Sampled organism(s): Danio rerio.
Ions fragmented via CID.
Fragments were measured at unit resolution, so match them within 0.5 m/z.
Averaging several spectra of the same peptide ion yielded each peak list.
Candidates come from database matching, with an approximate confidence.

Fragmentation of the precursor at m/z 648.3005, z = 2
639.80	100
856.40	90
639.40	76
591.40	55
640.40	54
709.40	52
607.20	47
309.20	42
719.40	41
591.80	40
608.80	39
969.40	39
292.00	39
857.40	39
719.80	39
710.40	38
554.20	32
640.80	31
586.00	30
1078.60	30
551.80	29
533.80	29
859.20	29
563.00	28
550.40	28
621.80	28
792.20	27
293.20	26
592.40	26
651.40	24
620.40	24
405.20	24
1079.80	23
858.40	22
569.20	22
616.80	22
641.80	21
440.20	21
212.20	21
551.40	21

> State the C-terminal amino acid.
Lysine, written K.

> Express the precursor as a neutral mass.
(m/z − 1.00728) × 2 = 1294.586 Da.

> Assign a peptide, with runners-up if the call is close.
NPDIFSAM(ox)ADAK
Match confidence: 99%

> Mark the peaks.
856.40 y8
639.40 prec-H2O++
591.40 y11++
709.40 y7
309.20 b3-H2O
969.40 y9
857.40 y8 M+1
1078.60 b10
533.80 y10-H2O++
569.20 b5-H2O
440.20 b4
212.20 b2

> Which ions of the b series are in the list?
b2, b4 and b10.

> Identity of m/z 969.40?
m/z 969.40 is assigned as y9, that is, the last 9 residues (IFSAMADAK), charge 1+.

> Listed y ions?
y7, y8, y9 and y11.